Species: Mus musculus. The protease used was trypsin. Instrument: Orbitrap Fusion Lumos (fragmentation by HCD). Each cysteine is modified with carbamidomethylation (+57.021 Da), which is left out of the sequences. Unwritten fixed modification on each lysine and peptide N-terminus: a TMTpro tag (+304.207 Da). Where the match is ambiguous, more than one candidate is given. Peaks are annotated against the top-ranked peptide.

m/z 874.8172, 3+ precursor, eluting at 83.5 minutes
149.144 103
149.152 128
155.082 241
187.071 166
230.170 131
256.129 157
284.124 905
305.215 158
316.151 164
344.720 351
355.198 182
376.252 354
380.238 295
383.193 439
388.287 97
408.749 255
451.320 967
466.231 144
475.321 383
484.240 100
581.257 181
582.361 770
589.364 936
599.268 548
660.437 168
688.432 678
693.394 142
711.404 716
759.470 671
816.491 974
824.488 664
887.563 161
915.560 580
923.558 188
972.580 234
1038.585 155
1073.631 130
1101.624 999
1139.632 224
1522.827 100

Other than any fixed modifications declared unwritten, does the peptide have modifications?
No, there is none to report.

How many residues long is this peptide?
Length: 20 residues.

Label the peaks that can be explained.
451.320 → y1 +K
582.361 → y2 +M
711.404 → y3 +E
824.488 → y4 +I
923.558 → y5 +V
1038.585 → y6 +D
1139.632 → y7 +T
376.252 → b1 +A
475.321 → b2 +V
589.364 → b3 +N
688.432 → b4 +V
759.470 → b5 +A
816.491 → b6 +G
915.560 → b7 +V
972.580 → b8 +G
1101.624 → b9 +E
693.394 → y3-H2O
660.437 → a4
887.563 → a7
1073.631 → a9
155.082 → internal PG
187.071 → internal GE
284.124 → internal GEP
316.151 → internal VTD
383.193 → internal VGEP
484.240 → internal PGEVT
599.268 → internal PGEVTD
305.215 → whole tag

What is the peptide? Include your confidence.
AVNVAGVGEPGEVTDVIEMK, almost certain, 99%

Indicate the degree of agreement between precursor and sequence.
m/z (calc) = 874.8150; error = +2.5 ppm.